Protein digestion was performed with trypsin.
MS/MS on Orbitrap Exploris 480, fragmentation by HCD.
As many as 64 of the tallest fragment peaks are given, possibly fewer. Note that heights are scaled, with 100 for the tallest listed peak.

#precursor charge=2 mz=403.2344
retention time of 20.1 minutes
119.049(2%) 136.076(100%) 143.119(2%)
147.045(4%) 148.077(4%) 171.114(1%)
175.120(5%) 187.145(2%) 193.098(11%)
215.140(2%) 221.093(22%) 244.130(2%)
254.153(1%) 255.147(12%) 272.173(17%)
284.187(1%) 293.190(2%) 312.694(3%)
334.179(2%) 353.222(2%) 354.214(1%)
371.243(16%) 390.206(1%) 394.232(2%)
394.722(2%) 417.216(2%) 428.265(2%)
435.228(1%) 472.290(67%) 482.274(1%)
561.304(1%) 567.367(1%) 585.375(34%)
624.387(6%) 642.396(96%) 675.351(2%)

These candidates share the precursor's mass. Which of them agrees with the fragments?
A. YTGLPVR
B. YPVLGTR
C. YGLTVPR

Choice C (YGLTVPR). In terms of matched b and y ions, the counts are 4 for A, 2 for B and 10 for C.

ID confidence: 99%
Matched peaks:
mz,ion
136.076,Y immonium
143.119,int. GL-CO
171.114,int. GL
175.120,y1
187.145,int. LT-CO
193.098,a2
215.140,int. LT
221.093,b2
255.147,y2-NH3
272.173,y2
284.187,y5-H2O++
293.190,y5++
312.694,y6-H2O++
334.179,b3
354.214,y3-NH3
371.243,y3
394.232,precursor-H2O++
394.722,precursor-NH3++
417.216,b4-H2O
435.228,b4
472.290,y4
567.367,y5-H2O
585.375,y5
624.387,y6-H2O
642.396,y6